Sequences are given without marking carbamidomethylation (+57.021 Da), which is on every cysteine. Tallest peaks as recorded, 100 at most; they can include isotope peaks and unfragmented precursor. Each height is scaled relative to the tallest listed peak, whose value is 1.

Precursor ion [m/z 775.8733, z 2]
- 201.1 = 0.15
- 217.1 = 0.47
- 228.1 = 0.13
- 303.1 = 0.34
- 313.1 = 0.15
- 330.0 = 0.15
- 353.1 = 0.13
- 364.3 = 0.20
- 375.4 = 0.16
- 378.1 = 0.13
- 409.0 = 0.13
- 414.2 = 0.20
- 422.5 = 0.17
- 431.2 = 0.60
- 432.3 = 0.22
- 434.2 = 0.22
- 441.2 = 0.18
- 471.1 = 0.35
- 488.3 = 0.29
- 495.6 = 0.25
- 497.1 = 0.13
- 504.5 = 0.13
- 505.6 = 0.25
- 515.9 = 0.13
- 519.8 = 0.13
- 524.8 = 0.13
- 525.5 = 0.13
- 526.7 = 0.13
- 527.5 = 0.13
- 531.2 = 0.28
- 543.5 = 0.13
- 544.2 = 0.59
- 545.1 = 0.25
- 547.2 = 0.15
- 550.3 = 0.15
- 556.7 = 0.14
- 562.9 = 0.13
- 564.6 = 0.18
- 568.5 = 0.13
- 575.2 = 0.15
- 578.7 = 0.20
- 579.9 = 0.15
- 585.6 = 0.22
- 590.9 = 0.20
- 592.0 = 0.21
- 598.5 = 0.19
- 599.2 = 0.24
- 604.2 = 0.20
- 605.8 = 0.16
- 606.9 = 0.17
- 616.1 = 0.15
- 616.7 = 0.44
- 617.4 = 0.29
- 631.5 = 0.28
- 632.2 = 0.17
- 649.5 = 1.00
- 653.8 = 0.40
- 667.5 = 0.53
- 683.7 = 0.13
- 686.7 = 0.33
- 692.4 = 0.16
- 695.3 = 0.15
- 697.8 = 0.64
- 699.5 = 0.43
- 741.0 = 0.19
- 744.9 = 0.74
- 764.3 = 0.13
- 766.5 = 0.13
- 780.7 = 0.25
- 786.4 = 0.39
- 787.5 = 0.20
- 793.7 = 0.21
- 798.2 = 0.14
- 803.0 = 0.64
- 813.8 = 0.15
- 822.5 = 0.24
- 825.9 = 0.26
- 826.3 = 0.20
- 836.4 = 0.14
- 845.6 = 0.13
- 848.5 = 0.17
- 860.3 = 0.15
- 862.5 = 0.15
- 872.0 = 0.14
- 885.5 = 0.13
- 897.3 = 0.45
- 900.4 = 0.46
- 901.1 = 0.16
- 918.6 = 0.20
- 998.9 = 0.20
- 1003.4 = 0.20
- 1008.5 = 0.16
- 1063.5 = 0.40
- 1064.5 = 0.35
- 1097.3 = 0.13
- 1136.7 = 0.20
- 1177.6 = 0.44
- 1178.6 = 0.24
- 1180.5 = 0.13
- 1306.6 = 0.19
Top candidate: MLENYNNQIQQR
Conf.: 99%
Mods: none | Elemental formula: C64H103N21O22S | Theoretical neutral mass: 1549.7307 Da | Share of listed intensity explained: 25% | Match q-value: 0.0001 | Protein: Aconitate hydratase B (Tery_0664, Q118H1)
Peak labels: 217.1 -> a2+; 303.1 -> y2+; 414.2 -> y3-NH3+; 431.2 -> y3+; 432.3 -> y3+ isotope; 471.1 -> b4-NH3+; 488.3 -> b4+; 544.2 -> y4+; 545.1 -> y4+ isotope; 653.8 -> y10++; 786.4 -> y6+; 787.5 -> y6+ isotope; 900.4 -> y7+; 1063.5 -> y8+; 1177.6 -> y9+; 1178.6 -> y9+ isotope; 1306.6 -> y10+

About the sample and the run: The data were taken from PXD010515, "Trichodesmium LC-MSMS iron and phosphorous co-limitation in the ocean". Sample species: Trichodesmium erythraeum IMS101. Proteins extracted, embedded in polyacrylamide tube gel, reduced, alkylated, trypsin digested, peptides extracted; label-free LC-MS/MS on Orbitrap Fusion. Sample conditions: strain: IMS101. The sample was digested using trypsin. Recorded on Orbitrap Fusion. Expect fragment mass errors of up to 0.5 m/z.